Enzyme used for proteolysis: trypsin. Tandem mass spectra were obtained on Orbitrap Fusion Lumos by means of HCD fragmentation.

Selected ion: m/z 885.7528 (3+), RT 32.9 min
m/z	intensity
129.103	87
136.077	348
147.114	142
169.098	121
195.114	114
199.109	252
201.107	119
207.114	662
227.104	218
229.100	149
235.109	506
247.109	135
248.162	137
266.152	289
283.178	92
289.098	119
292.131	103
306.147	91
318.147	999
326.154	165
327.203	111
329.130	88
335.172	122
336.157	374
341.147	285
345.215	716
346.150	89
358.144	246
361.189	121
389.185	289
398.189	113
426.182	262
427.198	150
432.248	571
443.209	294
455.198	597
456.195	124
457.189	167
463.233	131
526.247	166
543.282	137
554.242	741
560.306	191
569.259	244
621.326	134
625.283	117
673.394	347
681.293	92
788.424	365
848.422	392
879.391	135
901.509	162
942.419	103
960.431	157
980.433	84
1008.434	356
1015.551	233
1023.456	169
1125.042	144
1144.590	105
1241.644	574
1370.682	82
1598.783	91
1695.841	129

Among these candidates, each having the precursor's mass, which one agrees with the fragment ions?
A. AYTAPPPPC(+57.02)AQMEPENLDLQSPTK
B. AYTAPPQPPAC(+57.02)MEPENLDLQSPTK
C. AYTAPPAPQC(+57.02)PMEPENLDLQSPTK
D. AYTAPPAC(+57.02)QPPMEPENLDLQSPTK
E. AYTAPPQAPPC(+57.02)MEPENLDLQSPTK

Answer: D
Matching b and y ions: 16 for A, 16 for B, 17 for C, 20 for D and 16 for E.

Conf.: near certain, 99%
Interpreted peaks: b3-H2O at 318.147; int. PPAC(+57.02)Q at 554.242; y3 at 345.215; a2 at 207.114; int. PPME at 455.198; y11 at 1241.644; y4 at 432.248; b2 at 235.109; y15^2 at 848.422; b3 at 336.157; y7 at 788.424; imm(Y) at 136.077; y6 at 673.394; int. APP at 266.152; b4-H2O at 389.185; int. PEN at 341.147; int. PPAC(+57.02) at 426.182; int. PT at 199.109; int. PME at 358.144; int. PENLD at 569.259; y9 at 1015.551; int. EP at 227.104; y5 at 560.306; int. PAC(+57.02)Q at 457.189; int. PPM at 326.154; y8 at 901.509; b9 at 960.431; int. PM at 229.100; y20^2 at 1125.042; y1 at 147.114; y2 at 248.162; y5-NH3 at 543.282; y11^2 at 621.326; y15 at 1695.841; int. AP at 169.098; int. C(+57.02)Q at 289.098; int. PM-CO at 201.107; int. PP at 195.114; y3-H2O at 327.203; y10 at 1144.590; b9-H2O at 942.419; int. PPMEPE at 681.293; y14 at 1598.783; int. PAC(+57.02) at 329.130; y1-H2O at 129.103; y12 at 1370.682